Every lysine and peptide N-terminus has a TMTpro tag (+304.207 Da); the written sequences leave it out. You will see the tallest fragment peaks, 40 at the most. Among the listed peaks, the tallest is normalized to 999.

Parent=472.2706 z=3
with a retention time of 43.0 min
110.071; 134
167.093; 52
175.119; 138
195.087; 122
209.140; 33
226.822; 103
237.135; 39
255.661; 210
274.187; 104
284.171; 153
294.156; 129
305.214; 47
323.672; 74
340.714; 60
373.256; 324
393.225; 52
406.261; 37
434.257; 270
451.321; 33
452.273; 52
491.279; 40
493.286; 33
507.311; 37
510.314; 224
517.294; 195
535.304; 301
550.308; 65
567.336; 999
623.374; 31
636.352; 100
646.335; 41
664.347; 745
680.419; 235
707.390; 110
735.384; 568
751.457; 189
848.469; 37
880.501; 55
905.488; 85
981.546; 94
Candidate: ETEAIGHVVR
Confidence: 99%
Modified residues: only the fixed ones
Error: -0.1 ppm
Share of listed intensity explained: 95%
Bonds covered: 9 of 9
Neutral mass: 1413.790 Da
Order not fixed by the main ion series: none
Peak labels: 110.071: imm. H; 167.093: GH-CO internal; 175.119: y_1+; 195.087: GH internal; 209.140: HV-CO internal; 237.135: HV internal; 255.661: y_4++; 274.187: y_2+; 284.171: y_5++; 294.156: GHV internal; 305.214: cleaved tag; 340.714: y_6++; 373.256: y_3+; 393.225: GHVV internal; 406.261: a_1+; 434.257: b_1+; 491.279: y_9++; 493.286: y_4-NH3+; 507.311: a_2+; 510.314: y_4+; 517.294: b_2-H2O+; 535.304: b_2+; 550.308: y_5-NH3+; 567.336: y_5+; 636.352: a_3+; 646.335: b_3-H2O+; 664.347: b_3+; 680.419: y_6+; 707.390: a_4+; 735.384: b_4+; 751.457: y_7+; 848.469: b_5+; 880.501: y_8+; 905.488: b_6+; 981.546: y_9+

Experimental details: Protease: trypsin. MS/MS acquired on Orbitrap Fusion Lumos.